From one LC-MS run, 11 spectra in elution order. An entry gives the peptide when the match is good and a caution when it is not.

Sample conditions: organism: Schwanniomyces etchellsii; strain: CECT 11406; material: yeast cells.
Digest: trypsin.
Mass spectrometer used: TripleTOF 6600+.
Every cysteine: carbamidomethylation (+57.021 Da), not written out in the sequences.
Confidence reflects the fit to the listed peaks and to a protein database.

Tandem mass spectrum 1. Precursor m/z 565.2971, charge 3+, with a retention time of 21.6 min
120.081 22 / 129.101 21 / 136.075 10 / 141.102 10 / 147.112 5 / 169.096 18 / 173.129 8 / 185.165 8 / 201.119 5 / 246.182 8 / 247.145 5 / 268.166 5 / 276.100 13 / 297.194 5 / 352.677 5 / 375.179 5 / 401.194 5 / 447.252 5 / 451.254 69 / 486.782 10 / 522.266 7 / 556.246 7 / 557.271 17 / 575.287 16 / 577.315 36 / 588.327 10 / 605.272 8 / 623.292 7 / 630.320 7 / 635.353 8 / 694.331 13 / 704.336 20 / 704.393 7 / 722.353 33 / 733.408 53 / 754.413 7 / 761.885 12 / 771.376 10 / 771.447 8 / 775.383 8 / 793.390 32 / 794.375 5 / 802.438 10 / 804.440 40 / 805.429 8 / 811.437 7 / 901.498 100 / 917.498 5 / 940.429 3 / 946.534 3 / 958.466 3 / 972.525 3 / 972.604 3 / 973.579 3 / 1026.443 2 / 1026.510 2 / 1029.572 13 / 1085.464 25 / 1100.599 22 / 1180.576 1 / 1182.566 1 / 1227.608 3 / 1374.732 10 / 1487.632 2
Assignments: {"y1+": 147.11, "y2+": 246.18, "y5+": 577.32, "y7+": 733.41, "y8+": 804.44, "y9+": 901.50, "y9++": 451.25, "y10+": 972.53, "b3+": 276.10, "b6+": 575.29, "b7+": 722.35, "b8+": 793.39, "y1-H2O+": 129.10, "b6-H2O+": 557.27, "b7-H2O+": 704.34, "b8-H2O+": 775.38, "AP-CO internal": 141.10, "AP internal": 169.10, "imm F": 120.08}
Best candidate: AGM[Oxidation]VVTFAPAGVTTEVK
P(correct): 0.99
Modified residues: oxidation on M3
Share of listed intensity explained: 62%
Stretches of unproven order: A1-M3, V4-T6, G11-V12, T13-E15

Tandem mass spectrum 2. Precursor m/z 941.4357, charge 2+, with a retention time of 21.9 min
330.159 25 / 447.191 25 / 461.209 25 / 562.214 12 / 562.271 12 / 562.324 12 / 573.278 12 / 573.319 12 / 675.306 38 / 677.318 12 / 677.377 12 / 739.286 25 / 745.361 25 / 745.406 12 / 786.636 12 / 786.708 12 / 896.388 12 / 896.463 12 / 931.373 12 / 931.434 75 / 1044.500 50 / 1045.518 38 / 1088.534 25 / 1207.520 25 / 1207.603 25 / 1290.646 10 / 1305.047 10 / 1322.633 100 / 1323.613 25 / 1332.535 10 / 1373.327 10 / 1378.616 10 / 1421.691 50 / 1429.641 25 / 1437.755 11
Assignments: {"y5+": 573.28, "y7+": 745.36, "y9+": 931.43, "y10+": 1044.50, "y13+": 1421.69, "b4+": 461.21, "b6+": 675.31, "b13-H2O+": 1378.62, "SEMV internal": 447.19}
Best candidate: ISEMVDYIDATASSHSR
P(correct): 0.90
Modified residues: none
Share of listed intensity explained: 38%
Stretches of unproven order: I1-M4, V5-D6, D9-A10, T11-A12, S13-R17

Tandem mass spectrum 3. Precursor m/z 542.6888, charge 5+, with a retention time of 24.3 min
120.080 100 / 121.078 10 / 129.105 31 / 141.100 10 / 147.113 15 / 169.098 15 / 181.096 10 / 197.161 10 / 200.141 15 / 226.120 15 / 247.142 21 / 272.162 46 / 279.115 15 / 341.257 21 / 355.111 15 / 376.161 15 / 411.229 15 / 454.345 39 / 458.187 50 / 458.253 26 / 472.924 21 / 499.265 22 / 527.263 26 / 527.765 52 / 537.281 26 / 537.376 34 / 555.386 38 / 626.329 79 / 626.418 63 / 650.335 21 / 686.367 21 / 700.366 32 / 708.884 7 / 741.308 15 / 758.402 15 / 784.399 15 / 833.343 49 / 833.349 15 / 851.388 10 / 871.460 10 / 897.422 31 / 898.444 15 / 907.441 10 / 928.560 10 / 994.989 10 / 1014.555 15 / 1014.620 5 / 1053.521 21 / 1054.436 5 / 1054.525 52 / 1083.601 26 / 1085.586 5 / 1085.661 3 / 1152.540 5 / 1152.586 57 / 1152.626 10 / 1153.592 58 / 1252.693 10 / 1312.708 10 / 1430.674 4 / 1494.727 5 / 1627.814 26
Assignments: {"y1+": 147.11, "y3+": 411.23, "y7+": 897.42, "y9+": 1053.52, "y9++": 527.26, "y10+": 1152.59, "y11++": 626.33, "b3+": 341.26, "b4+": 454.35, "b5+": 555.39, "b6+": 626.42, "b11+": 1083.60, "y16-NH3++": 898.44, "b5-H2O+": 537.38, "VNED internal": 458.19, "imm F": 120.08, "y10+ isotope": 1153.59}
Best candidate: KVIITAPSSDAPMFVVGVNEDKYTK
P(correct): 0.90
Modified residues: none
Share of listed intensity explained: 47%
Stretches of unproven order: K1-I3, P7-A11, P12-F14, G17-V18, N19-K22, Y23-T24

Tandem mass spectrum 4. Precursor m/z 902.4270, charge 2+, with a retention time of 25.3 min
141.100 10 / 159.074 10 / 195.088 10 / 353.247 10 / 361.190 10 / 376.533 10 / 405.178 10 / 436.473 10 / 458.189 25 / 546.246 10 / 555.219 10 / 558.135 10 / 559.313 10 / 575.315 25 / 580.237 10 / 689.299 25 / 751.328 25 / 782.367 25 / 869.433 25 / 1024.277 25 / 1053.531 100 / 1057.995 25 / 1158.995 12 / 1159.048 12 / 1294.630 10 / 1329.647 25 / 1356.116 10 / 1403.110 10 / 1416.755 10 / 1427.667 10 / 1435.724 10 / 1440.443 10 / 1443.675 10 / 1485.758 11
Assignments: {"y7+": 869.43, "y9+": 1053.53, "y11+": 1329.65, "y12+": 1443.68, "b7+": 751.33, "b5-NH3+": 458.19}
Best candidate: TTSANFEPSLDYMVTK
P(correct): 0.90
Modified residues: none
Share of listed intensity explained: 36%
Stretches of unproven order: T1-A4, F6-E7, P8-S9, L10-K16

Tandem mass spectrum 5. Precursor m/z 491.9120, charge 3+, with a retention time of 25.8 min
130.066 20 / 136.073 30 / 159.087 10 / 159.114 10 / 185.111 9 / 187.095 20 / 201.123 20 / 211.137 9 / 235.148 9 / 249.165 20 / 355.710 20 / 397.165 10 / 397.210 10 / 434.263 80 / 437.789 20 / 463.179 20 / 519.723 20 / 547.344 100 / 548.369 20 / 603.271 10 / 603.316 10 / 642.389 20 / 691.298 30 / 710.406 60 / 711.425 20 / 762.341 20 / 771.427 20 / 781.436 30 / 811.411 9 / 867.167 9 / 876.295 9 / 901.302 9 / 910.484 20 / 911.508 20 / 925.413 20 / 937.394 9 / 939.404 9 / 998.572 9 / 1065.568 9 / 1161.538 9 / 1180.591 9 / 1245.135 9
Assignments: {"y3++": 159.11, "y6+": 642.39, "y7+": 771.43, "b2+": 201.12}
Best candidate: SISNDWEDPLAVK
P(correct): 0.90
Modified residues: none
Share of listed intensity explained: 8%
Stretches of unproven order: S1-I2, S3-W6, D8-L10, A11-K13
Looks chimeric with: VGEFEEAYISSLK (3+, m/z 491.25): y4+ 434.26, y5+ 547.34, b6+ 691.30, y6+ 710.41, y8+ 910.48

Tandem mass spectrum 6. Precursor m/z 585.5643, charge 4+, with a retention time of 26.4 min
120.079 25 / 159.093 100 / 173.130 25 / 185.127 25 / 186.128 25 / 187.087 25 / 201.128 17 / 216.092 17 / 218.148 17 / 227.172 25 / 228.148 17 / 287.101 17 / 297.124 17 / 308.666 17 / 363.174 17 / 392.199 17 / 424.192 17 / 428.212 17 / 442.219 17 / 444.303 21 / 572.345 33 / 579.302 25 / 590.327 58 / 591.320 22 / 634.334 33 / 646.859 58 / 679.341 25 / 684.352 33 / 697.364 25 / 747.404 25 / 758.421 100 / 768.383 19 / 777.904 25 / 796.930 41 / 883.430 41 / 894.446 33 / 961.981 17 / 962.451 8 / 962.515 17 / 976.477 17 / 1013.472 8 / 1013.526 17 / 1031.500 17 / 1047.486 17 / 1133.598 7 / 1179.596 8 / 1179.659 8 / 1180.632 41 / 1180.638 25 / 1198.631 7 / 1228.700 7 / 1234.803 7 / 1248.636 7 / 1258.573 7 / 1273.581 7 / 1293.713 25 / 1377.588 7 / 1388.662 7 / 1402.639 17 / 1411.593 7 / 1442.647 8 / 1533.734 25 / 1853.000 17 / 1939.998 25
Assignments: {"y2+": 218.15, "y10+": 1179.66, "y10++": 590.33, "y11++": 646.86, "y13++": 796.93, "y15+": 1853.00, "y16+": 1940.00, "b2+": 185.13, "b7+": 747.40, "imm F": 120.08, "imm W": 159.09}
Best candidate: LASQSFINWIGEEKYNKLAK
P(correct): 0.90
Modified residues: none
Share of listed intensity explained: 27%
Stretches of unproven order: L1-A2, S3-Q4, F6-I7, N8-W9, G11-L18, A19-K20

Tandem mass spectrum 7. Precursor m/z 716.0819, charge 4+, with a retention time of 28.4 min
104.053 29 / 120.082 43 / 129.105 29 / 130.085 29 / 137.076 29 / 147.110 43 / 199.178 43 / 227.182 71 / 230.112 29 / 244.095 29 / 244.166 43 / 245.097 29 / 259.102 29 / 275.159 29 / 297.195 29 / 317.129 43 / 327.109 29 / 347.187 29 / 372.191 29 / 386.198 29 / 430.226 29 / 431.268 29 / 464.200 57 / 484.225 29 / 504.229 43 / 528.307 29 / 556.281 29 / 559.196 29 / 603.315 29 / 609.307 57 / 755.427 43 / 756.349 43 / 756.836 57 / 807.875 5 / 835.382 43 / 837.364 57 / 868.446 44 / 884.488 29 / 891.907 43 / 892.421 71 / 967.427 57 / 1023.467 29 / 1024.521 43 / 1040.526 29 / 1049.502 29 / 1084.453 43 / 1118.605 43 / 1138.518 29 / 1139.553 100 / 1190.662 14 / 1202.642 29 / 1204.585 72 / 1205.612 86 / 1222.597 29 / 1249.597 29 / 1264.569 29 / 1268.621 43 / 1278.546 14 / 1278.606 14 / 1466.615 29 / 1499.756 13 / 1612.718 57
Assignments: {"y1+": 147.11, "y9+": 1024.52, "y10+": 1139.55, "y14++": 756.35, "y15+": 1612.72, "y17++": 891.91, "b3+": 317.13, "b4+": 464.20, "b7+": 837.36, "b11+": 1249.60, "y1-NH3+": 130.09, "y23-NH3++": 1264.57, "GGE internal": 244.10, "imm M": 104.05, "imm F": 120.08}
Best candidate: MGQFLEMEIGITGGEEDGVNNEHVQK
P(correct): 0.90
Modified residues: none
Share of listed intensity explained: 29%
Stretches of unproven order: M1-Q3, L5-M7, E8-I9, G10-I11, G13-E16, G18-Q25

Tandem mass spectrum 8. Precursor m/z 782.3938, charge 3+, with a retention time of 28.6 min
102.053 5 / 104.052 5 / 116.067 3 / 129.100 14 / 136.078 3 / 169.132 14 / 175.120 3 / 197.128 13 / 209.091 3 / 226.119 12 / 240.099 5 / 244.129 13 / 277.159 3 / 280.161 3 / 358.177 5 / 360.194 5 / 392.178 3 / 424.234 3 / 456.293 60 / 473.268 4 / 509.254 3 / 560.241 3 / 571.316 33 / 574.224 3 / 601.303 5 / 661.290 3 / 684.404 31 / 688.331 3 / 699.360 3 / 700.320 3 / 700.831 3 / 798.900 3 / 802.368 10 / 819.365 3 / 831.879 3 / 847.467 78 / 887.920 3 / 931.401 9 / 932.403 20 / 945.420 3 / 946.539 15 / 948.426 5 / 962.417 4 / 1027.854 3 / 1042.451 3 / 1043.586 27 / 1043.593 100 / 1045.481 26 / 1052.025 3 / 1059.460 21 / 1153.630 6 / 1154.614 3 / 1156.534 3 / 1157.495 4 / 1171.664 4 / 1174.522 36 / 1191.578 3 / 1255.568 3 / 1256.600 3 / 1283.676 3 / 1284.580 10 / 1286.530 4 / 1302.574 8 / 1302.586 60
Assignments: {"y1+": 175.12, "y4+": 456.29, "y5+": 571.32, "y6+": 684.40, "y7+": 847.47, "y7++": 424.23, "y8+": 946.54, "y9+": 1043.59, "y10+": 1171.66, "b2+": 244.13, "b5+": 601.30, "b6+": 688.33, "b8+": 932.40, "b9+": 1045.48, "b10+": 1174.52, "b11+": 1302.59, "b12++": 700.32, "b15++": 887.92, "y5-H2O++": 277.16, "y10-H2O+": 1153.63, "y10-NH3+": 1154.61, "y11-NH3+": 1283.68, "b2-H2O+": 226.12, "b10-H2O+": 1156.53, "b10-NH3+": 1157.50, "b11-H2O+": 1284.58, "PV-CO internal": 169.13, "PV internal": 197.13, "PPY internal": 358.18, "PVY internal": 360.19, "imm Y": 136.08}
Best candidate: DKPPYSDELEQPVYLDPLAR
P(correct): 0.99
Modified residues: none
Share of listed intensity explained: 66%
Stretches of unproven order: D1-K2, P3-Y5, D7-E8, P17-A19

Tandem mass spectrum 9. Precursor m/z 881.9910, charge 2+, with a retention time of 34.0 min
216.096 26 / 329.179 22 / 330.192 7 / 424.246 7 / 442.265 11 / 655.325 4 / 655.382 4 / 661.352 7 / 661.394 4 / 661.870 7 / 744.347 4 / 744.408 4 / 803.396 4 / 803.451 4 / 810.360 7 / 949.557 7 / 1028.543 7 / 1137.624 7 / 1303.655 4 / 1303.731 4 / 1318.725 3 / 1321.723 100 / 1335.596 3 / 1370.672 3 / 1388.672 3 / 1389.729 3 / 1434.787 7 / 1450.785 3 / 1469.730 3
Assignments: {"y9+": 949.56, "y11+": 1137.62, "y13+": 1321.72, "y13++": 661.35, "y14+": 1434.79, "b2+": 216.10, "b3+": 329.18, "b4+": 442.27, "b4-H2O+": 424.25}
Best candidate: TNLIPSSTAPFVGLAFK
P(correct): 0.90
Modified residues: none
Share of listed intensity explained: 70%
Stretches of unproven order: T1-N2, P5-S6, S7-T8, A9-K17

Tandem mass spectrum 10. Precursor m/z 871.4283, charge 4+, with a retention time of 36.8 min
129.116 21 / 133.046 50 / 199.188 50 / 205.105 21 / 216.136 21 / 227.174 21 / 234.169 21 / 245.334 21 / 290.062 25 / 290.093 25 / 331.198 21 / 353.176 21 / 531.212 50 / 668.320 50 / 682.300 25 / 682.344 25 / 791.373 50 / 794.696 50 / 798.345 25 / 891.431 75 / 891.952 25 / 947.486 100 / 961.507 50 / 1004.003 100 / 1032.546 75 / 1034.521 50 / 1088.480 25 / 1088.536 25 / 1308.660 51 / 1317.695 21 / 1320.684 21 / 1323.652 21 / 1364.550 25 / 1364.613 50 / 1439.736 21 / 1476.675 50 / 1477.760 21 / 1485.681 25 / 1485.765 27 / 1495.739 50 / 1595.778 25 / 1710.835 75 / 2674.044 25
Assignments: {"y9+": 961.51, "y10+": 1032.55, "y12+": 1308.66, "y15+": 1595.78, "y19++": 947.49, "y20++": 1004.00, "b14+": 1476.68}
Best candidate: NMITGTSQADCAILIIAGGTGEFEAGISKDGQTR
P(correct): 0.60

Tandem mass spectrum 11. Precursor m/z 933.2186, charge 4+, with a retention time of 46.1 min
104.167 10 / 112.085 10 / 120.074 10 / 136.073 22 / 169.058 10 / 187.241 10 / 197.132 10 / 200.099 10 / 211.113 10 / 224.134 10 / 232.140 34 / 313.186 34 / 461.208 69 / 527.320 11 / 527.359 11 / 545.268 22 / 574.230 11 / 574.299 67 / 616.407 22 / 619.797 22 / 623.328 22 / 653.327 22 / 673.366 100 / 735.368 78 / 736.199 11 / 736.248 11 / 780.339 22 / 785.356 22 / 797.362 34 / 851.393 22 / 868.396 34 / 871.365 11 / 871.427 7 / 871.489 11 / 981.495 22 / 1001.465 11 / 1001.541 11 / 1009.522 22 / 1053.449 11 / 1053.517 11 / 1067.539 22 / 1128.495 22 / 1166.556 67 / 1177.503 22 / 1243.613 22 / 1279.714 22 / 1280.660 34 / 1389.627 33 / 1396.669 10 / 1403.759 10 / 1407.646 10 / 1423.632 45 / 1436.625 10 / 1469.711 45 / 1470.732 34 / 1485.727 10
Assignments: {"y2+": 232.14, "y5+": 461.21, "y6+": 574.30, "y7+": 673.37, "y11+": 1001.54, "y16+": 1469.71, "y16++": 735.37, "b11+": 1423.63, "b14++": 868.40, "b16++": 981.50, "IQA internal": 313.19}
Best candidate: VFQQEHYTENFIQAILDAIPEGANGSALVIGGDGR
P(correct): 0.90
Modified residues: none
Share of listed intensity explained: 41%
Stretches of unproven order: V1-F11, I12-A14, D17-I19, P20-N24, G25-L28, G31-D33, G34-R35